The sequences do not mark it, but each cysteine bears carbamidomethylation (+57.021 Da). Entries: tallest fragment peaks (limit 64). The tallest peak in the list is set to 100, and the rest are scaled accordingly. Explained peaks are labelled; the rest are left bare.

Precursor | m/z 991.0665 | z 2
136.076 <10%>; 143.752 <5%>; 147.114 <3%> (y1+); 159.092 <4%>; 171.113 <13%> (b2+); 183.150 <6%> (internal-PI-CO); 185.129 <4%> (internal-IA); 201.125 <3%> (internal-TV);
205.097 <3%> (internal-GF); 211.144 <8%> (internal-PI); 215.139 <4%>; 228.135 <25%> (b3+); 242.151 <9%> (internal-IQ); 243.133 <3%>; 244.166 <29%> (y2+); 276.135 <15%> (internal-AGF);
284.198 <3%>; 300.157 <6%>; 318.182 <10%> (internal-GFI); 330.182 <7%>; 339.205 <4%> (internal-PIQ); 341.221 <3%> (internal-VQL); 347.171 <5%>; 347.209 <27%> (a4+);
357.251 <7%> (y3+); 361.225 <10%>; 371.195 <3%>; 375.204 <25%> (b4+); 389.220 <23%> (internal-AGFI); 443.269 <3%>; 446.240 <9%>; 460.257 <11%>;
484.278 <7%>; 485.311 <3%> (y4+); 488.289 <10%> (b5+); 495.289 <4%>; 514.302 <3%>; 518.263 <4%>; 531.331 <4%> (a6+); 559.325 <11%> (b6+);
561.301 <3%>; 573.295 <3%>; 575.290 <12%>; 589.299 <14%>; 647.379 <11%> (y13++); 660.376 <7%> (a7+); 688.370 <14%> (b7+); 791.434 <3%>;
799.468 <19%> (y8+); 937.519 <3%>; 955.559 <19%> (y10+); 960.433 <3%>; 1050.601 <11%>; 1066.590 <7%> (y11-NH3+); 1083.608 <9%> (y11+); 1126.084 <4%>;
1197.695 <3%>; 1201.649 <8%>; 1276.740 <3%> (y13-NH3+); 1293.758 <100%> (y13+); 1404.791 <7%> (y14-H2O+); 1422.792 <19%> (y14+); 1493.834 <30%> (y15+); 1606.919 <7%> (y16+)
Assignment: VAGFIAEPIQGVGGTVQLPK
Confidence in the match: almost certain
Mods: none | Elemental formula: C91H149N23O26 | Calculated monoisotopic mass: 1980.1044 Da | Matched intensity: 75% | Bond coverage: 13 of 19 | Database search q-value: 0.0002 | Protein: Alanine--glyoxylate aminotransferase 2, mitochondrial (NEMVEDRAFT_v1g214753, A7SMZ4) | Organism: Nematostella vectensis | Order not fixed by the main ion series: V1-A2, P8-I9, G11-V12, G13-V16

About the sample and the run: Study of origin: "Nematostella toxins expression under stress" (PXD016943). The sample was sourced from Nematostella vectensis. Recorded for this sample: material: whole polyps (3 females pooled); strain: North Carolina population; treatment: control (20 °C, normal conditions). Protein digestion was performed with trypsin. Measured on Q Exactive (HCD).